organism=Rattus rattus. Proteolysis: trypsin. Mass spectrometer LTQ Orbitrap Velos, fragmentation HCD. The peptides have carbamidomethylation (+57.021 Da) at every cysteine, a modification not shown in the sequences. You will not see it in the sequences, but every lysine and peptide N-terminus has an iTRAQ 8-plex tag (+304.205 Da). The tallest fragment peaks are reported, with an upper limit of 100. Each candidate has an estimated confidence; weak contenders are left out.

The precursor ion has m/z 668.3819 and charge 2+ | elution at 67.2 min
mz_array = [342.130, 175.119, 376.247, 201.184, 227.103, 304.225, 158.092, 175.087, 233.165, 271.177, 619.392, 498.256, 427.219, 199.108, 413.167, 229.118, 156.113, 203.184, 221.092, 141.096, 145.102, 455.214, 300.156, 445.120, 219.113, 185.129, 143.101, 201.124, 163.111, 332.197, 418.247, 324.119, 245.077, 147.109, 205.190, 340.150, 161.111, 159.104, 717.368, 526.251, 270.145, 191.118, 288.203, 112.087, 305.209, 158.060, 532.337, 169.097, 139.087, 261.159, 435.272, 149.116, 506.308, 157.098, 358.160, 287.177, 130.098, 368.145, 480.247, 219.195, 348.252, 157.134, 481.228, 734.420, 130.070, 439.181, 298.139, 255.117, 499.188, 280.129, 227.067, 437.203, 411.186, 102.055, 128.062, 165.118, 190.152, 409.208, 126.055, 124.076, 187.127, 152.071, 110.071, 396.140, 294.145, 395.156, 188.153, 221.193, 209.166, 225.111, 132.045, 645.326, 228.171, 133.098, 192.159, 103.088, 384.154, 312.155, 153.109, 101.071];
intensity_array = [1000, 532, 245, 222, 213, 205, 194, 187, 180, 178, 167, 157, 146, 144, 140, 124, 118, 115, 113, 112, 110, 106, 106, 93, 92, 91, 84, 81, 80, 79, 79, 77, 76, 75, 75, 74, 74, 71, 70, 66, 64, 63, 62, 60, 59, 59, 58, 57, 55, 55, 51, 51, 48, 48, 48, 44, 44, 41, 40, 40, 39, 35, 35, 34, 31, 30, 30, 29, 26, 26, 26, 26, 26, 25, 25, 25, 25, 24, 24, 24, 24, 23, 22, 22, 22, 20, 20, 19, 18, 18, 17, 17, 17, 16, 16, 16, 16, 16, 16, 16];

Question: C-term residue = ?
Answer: That is arginine (R).

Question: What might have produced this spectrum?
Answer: APEDLAFLR
Chance of being right: 0.99

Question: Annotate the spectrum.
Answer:
- 342.130: int(PED)
- 175.119: y1
- 376.247: b1
- 158.092: y1-NH3
- 271.177: y2-NH3
- 619.392: y5
- 455.214: int(PEDL)
- 300.156: int(DLA)
- 332.197: int(LAF)
- 418.247: y3-NH3
- 324.119: int(PED-H2O)
- 340.150: int(EDL-H2O)
- 717.368: b4
- 526.251: int(PEDLA)
- 288.203: y2
- 112.087: imm R-NH3
- 305.209: cleaved tag
- 435.272: y3
- 506.308: y4
- 358.160: int(EDL)
- 348.252: a1
- 734.420: y6
- 102.055: imm E